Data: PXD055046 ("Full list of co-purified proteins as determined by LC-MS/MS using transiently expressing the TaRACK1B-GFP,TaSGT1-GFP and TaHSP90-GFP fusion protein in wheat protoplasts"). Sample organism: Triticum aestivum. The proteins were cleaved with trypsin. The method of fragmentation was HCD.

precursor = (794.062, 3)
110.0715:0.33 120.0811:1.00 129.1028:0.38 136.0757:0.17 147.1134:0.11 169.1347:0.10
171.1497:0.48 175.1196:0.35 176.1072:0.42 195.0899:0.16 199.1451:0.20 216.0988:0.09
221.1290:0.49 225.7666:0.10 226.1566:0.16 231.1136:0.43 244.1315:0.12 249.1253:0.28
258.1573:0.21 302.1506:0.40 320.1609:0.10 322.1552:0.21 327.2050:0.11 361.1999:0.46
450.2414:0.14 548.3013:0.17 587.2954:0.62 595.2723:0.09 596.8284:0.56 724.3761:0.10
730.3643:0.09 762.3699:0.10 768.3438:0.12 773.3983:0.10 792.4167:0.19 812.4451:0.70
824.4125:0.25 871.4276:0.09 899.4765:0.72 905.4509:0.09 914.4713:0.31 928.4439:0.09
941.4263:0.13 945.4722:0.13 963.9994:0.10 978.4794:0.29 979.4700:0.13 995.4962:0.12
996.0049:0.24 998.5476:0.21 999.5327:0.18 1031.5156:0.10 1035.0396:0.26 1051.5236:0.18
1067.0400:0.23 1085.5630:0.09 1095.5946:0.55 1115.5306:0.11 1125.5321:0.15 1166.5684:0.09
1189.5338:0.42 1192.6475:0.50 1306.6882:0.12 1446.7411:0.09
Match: VVQSSATLAGHVN[Deamidated]HPIFSPDM[Oxidation]R
ID confidence: uncertain, 50%
Alternative assignments: other (uncertain, 50%)
Neutral mass: 2379.164 Da
Assigned peaks: 110.0715 imm. H | 120.0811 imm. F | 171.1497 a2 | 175.1196 y1 | 199.1451 b2 | 258.1573 y2-CH4SO | 322.1552 y2 | 327.2050 b3 | 730.3643 y13-CH4SO++ | 762.3699 y13++ | 768.3438 y6 | 963.9994 b19-NH3++ | 978.4794 y8 | 1115.5306 y9 | 1166.5684 y10-CH4SO